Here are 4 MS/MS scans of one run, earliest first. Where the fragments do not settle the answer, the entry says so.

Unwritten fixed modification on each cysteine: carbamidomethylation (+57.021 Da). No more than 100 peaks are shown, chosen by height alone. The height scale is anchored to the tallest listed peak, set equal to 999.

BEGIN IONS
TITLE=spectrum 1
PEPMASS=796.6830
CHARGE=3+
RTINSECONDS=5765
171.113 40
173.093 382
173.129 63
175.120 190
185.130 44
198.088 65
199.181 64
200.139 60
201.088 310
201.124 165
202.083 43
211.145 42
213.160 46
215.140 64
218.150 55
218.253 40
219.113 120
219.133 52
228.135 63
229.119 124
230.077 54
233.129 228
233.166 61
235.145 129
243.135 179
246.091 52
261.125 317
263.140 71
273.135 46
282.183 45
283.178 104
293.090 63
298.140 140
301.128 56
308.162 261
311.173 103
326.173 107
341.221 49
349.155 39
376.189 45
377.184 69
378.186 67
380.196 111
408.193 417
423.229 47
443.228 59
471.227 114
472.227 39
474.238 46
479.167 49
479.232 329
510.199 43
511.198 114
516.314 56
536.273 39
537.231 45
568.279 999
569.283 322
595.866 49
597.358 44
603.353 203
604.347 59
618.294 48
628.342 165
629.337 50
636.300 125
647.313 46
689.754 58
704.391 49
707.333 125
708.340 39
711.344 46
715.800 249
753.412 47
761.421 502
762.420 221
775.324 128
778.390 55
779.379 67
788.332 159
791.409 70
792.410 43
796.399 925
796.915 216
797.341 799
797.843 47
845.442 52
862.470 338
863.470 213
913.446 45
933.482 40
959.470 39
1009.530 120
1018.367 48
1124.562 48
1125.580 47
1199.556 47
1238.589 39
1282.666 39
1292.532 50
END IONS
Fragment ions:
173.093 → a2
175.120 → y1
201.088 → b2
380.196 → int. EHL
423.229 → y8-NH3(2+)
479.167 → b4
516.314 → y4
603.353 → y5
689.754 → b11(2+)
704.391 → y6
761.421 → y7
762.420 → y7 M+1
845.442 → y8-NH3
862.470 → y8
863.470 → y8 M+1
1009.530 → y9
1018.367 → b8
1124.562 → y10
1238.589 → y11
Best candidate: AEMM(ox)CEHLMNDFTGTSEVLR selected as M+1 (0.65) or AEM(ox)MCEHLMNDFTGTSEVLR selected as M+1 (0.30)
The site of the modification is ambiguous.
Protein: Tropomyosin (NEMVEDRAFT_v1g210012, A7SC63)
Location: 150-169

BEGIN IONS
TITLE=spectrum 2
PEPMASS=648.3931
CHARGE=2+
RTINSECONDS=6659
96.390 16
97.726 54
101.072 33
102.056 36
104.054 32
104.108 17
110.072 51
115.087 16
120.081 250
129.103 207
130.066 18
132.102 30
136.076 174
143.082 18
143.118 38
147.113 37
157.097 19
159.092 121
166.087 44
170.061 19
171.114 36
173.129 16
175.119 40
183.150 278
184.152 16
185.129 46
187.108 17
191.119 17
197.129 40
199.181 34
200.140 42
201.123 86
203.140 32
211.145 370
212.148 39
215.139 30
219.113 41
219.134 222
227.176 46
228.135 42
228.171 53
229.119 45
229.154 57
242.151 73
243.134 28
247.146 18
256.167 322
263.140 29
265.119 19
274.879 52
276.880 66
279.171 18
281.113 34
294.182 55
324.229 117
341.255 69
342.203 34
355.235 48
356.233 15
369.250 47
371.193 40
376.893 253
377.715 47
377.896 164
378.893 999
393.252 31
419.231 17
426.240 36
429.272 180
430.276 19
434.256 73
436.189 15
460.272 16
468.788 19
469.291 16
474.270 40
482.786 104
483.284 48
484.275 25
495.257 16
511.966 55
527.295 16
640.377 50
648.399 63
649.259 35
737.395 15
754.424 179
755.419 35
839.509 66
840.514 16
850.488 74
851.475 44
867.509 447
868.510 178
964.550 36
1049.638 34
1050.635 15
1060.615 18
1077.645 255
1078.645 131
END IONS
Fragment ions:
201.123 → y2-H2O
219.134 → y2
228.135 → int. GGI
324.229 → int. IPI
356.233 → b4
377.715 → b8(2+)
429.272 → y4
430.276 → y4 M+1
434.256 → b9(2+)
474.270 → b10-NH3(2+)
482.786 → b10(2+)
483.284 → b10(2+) M+1
527.295 → b6
640.377 → b7
737.395 → b8-NH3
754.424 → b8
839.509 → a9
840.514 → a9 M+1
850.488 → b9-NH3
867.509 → b9
868.510 → b9 M+1
964.550 → b10
1060.615 → b11-NH3
1077.645 → b11
1078.645 → b11 M+1
Best candidate: KGGIGNINIPILS (0.99)
Error: +8.3 ppm
Protein: thioredoxin-dependent peroxiredoxin (NEMVEDRAFT_v1g198315, A7RK73)
Location: 92-104

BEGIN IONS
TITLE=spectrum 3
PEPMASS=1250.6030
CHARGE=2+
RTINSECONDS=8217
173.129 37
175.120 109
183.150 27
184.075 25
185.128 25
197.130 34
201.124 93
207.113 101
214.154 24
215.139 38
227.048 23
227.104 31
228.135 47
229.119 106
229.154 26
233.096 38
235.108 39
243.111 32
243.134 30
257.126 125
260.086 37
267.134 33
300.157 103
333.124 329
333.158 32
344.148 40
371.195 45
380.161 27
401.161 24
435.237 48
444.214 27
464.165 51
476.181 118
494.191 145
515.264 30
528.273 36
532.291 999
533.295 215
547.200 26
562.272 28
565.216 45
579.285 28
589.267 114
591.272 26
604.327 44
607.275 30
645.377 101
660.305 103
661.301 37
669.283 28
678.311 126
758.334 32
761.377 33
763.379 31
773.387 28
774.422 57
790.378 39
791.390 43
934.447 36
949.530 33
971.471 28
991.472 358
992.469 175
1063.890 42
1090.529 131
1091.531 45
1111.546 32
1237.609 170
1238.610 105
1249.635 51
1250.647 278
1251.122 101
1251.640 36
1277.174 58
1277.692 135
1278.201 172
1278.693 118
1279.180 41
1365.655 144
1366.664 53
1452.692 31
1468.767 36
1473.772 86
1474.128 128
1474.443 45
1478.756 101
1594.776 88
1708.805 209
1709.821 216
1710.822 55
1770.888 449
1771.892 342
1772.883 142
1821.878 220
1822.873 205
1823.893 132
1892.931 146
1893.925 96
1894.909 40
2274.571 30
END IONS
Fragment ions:
175.120 → y1
185.128 → int. IA
201.124 → int. DI-CO
207.113 → a2
215.139 → int. EL-CO
229.119 → int. DI
235.108 → b2
243.134 → int. EL
260.086 → int. SGD
300.157 → int. DIA
344.148 → int. IDD
435.237 → y3
476.181 → b5-H2O
494.191 → b5
515.264 → y4-NH3
532.291 → y4
533.295 → y4 M+1
589.267 → b6-H2O
607.275 → b6
645.377 → y5
660.305 → b7-H2O
678.311 → b7
773.387 → b8-H2O
774.422 → y6
791.390 → b8
934.447 → y7
991.472 → y8
992.469 → y8 M+1
1090.529 → y9
1091.531 → y9 M+1
1237.609 → y10
1238.610 → y10 M+1
1365.655 → y11
1366.664 → y11 M+1
1478.756 → y12
1708.805 → y14
1709.821 → y14 M+1
1710.822 → y14 M+2
1821.878 → y15
1822.873 → y15 M+1
1892.931 → y16
1893.925 → y16 M+1
Best candidate: SFSGDIAIDDLQFVGCELPPYR selected as M+1 (0.99)
Protein: MAM and LDL-receptor class A domain-containing protein (NEMVEDRAFT_v1g239043, A7RL31)
Location: 2518-2539

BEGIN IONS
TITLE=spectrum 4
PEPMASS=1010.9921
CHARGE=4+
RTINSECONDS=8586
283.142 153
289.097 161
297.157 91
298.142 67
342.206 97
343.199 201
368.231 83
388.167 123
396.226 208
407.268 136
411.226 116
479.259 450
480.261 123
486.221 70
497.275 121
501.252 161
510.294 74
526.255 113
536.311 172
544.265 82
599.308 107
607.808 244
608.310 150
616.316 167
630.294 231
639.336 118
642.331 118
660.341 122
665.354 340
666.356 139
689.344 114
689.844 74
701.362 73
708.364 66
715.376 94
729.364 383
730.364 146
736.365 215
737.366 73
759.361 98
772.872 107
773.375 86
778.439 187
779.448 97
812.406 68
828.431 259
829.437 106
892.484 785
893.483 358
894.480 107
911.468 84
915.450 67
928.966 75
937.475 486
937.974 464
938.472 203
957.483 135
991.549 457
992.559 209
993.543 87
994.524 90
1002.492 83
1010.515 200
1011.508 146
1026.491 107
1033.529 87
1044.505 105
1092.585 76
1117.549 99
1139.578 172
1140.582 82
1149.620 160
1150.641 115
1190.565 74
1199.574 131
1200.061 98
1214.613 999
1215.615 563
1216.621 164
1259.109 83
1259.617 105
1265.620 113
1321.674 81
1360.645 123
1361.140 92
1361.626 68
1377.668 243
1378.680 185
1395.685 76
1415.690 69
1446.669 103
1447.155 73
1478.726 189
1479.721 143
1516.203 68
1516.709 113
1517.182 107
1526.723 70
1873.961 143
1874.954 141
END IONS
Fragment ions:
342.206 → b3
407.268 → y3
486.221 → int. NIEE
526.255 → b5-H2O
536.311 → y4
544.265 → b5
639.336 → b6-H2O
642.331 → b12-NH3(2+)
665.354 → y5
666.356 → y5 M+1
772.872 → b14(2+)
773.375 → b14(2+) M+1
778.439 → y6
779.448 → y6 M+1
892.484 → y7
893.483 → y7 M+1
894.480 → y7 M+2
915.450 → b17(2+)
991.549 → y8
992.559 → y8 M+1
1092.585 → y9
1149.620 → y10
1190.565 → y22-NH3(2+)
1259.109 → b23(2+)
1259.617 → b23(2+) M+1
1321.674 → y12
1415.690 → b13
1516.203 → b29-H2O(2+)
1516.709 → b29-H2O(2+) M+1
1526.723 → b14-H2O
Best candidate: EVLDSLGEKLSEDEVGEMIKEADSDGDGTVNIEEFIK selected as M+1 (0.99)
Protein: EF-hand domain-containing protein (NEMVEDRAFT_v1g216465, A7SRU7)
Location: 108-144

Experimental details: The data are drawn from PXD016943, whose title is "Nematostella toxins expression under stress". Species of origin: Nematostella vectensis. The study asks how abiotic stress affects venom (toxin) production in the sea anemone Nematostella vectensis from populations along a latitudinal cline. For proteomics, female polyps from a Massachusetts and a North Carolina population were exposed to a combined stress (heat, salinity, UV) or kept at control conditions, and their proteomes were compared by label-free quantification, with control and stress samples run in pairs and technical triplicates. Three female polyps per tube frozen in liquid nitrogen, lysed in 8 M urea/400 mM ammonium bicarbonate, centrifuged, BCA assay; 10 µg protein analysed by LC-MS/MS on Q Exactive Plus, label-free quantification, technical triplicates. The sample: material: whole polyps (3 females pooled); strain: North Carolina population; treatment: control (20 °C, normal conditions). Cleaved with trypsin. Frag. method: HCD.